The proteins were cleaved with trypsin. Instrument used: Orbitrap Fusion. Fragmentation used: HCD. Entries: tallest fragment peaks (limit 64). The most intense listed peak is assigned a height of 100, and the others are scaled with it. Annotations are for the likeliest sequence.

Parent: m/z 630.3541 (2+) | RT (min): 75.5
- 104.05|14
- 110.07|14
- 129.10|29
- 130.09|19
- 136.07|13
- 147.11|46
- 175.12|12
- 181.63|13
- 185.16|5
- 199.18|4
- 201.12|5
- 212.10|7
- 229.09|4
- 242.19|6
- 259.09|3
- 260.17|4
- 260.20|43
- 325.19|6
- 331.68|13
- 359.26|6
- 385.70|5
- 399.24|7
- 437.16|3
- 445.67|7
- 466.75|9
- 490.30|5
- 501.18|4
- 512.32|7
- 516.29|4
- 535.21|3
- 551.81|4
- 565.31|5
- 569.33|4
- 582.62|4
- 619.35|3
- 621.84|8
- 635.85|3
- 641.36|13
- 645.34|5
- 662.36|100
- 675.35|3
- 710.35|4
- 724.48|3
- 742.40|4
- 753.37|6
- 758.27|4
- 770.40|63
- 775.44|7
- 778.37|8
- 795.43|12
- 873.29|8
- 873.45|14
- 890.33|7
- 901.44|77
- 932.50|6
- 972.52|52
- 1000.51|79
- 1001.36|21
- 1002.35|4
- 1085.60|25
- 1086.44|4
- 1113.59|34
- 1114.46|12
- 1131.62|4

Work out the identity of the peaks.
147.11	y_1
260.20	y_2
359.26	y_3
490.30	y_4
619.35	y_5
399.24	b_3
512.32	b_4
641.36	b_5
770.40	b_6
385.70	b_6++
901.44	b_7
1000.51	b_8
1113.59	b_9
129.10	y_1-H2O
130.09	y_1-NH3
242.19	y_2-H2O
753.37	b_6-NH3
742.40	a_6
873.45	a_7
972.52	a_8
1085.60	a_9
621.84	prec-NH3++
259.09	internal EE
104.05	M immonium

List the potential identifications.
RLELEEMVLK
Estimated confidence: 0.99
Looks chimeric with: SGMSHEEDQLIPNLYR, charge 3, m/z 630.30; its peaks: y_1 175.12, y_4 565.31, y_5 662.36, b_7 758.27, b_9 1001.36, y_9 1131.62